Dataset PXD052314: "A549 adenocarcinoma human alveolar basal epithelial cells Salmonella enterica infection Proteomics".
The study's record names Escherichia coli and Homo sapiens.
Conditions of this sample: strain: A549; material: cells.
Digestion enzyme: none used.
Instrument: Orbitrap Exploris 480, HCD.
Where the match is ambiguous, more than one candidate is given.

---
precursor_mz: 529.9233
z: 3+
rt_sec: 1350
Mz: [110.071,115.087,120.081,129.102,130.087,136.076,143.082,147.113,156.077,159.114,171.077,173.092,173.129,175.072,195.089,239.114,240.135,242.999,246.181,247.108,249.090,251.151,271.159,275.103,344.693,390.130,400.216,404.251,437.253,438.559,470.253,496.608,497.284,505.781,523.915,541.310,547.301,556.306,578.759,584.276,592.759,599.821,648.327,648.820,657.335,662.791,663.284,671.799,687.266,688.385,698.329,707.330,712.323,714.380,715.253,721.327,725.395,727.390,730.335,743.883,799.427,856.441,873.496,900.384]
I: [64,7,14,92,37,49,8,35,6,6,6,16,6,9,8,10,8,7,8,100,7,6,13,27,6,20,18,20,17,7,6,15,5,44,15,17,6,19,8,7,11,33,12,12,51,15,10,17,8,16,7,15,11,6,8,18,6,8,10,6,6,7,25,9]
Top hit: [-17.0265]-QYDSTHGKFHGTVK, probability 99%
PTMs: cyclisation to pyroglutamate on the N-terminus
Calculated mass: 1586.7478 Da
Share of listed intensity explained: 81%
Cleavages seen: 10 of 13
Protein: Glyceraldehyde-3-phosphate dehydrogenase (GAPDH, P04406)
Stretches of unproven order: Q1-Y2, G7-K8, G11-T12
Peak labels:
147.113 → y1
246.181 → y2
404.251 → y4
541.310 → y5
271.159 → y5²⁺
688.385 → y6
344.693 → y6²⁺
873.496 → y8
437.253 → y8²⁺
505.781 → y9²⁺
556.306 → y10²⁺
599.821 → y11²⁺
400.216 → y11³⁺
657.335 → y12²⁺
438.559 → y12³⁺
275.103 → b2
390.130 → b3
900.384 → b8
592.759 → b10²⁺
671.799 → b12²⁺
721.327 → b13²⁺
129.102 → y1-H2O
130.087 → y1-NH3
547.301 → y10-H2O²⁺
648.327 → y12-H2O²⁺
648.820 → y12-NH3²⁺
662.791 → b12-H2O²⁺
663.284 → b12-NH3²⁺
712.323 → b13-H2O²⁺
247.108 → a2
523.915 → precursor-H2O³⁺
195.089 → int HG
239.114 → int TH
470.253 → int HGKF
110.071 → imm. H
120.081 → imm. F
136.076 → imm. Y